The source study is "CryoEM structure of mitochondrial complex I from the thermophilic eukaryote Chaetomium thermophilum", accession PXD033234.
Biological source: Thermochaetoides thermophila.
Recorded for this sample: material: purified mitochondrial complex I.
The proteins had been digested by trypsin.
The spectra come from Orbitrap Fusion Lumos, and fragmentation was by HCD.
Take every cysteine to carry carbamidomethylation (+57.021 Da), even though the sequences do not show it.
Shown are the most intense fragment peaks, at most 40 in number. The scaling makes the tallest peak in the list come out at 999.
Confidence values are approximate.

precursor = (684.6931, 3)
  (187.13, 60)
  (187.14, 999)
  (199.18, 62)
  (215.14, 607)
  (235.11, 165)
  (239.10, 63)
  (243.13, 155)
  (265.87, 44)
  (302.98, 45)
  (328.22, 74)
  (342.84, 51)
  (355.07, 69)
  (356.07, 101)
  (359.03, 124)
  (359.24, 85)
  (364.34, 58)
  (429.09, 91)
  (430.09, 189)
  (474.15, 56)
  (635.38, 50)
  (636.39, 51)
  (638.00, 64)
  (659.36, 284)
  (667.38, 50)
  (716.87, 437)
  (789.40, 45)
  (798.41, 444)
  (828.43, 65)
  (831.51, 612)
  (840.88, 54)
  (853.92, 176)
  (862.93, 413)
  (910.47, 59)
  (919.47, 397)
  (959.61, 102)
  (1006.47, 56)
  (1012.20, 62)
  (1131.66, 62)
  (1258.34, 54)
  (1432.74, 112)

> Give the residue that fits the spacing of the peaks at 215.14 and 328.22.
Peak-to-peak difference 113.08; matches leucine or isoleucine (L/I), residue mass 113.08.

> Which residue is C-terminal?
Arginine, written R.

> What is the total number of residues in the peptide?
It has 18 residues.

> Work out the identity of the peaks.
y_3 +AIR = 359.24; y_5 +YL = 635.38; y_7 +PV = 831.51; y_8 +K = 959.61; y_10 +GD = 1131.66; y_12++ +GE = 659.36; y_13 +N(+0.98) = 1432.74; y_13++ = 716.87; y_14++ +Y = 798.41; y_15++ +E = 862.93; y_16++ +I = 919.47; b_2 +TL = 215.14; b_3 +I = 328.22; y_14-H2O++ = 789.40; y_15-H2O++ = 853.92; y_16-H2O++ = 910.47; a_2 = 187.14; int(IE) = 243.13

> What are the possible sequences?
{"TLIEYN(+0.98)GEGDKPVYLAIR": "99%"}